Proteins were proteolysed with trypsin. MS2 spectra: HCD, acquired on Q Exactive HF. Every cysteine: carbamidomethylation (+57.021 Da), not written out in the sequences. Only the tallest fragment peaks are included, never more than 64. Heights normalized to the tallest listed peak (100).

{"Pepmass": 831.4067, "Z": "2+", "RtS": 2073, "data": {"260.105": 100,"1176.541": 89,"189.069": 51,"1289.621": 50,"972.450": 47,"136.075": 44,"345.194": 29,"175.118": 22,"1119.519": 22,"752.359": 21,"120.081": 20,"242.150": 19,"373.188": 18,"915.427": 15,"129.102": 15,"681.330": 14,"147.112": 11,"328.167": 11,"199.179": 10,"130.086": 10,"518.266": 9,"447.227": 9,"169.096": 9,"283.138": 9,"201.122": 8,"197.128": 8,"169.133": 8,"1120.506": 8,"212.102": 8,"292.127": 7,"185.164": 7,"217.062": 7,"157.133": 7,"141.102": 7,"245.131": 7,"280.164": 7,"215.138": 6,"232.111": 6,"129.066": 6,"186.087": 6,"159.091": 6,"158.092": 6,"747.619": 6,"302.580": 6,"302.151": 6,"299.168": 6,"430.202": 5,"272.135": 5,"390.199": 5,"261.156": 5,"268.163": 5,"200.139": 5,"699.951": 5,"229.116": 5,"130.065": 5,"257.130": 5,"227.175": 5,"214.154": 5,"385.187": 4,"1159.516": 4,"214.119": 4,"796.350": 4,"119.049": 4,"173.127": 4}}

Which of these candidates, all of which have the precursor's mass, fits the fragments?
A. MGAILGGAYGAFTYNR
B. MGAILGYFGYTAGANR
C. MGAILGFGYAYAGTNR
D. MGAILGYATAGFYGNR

C

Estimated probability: 99%
Assignments: 175.118: y(1); 447.227: y(4); 518.266: y(5); 681.330: y(6); 752.359: y(7); 915.427: y(8); 972.450: y(9); 1119.519: y(10); 1176.541: y(11); 1289.621: y(12); 189.069: b(2); 260.105: b(3); 373.188: b(4); 158.092: y(1)-17; 272.135: y(2)-17; 430.202: y(4)-17; 1159.516: y(11)-17; 232.111: a(3); 345.194: a(4); 129.066: internal GA; 199.179: internal IL-28; 227.175: internal IL; 242.150: internal GAI; 292.127: internal GYA; 120.081: imm. F; 136.075: imm. Y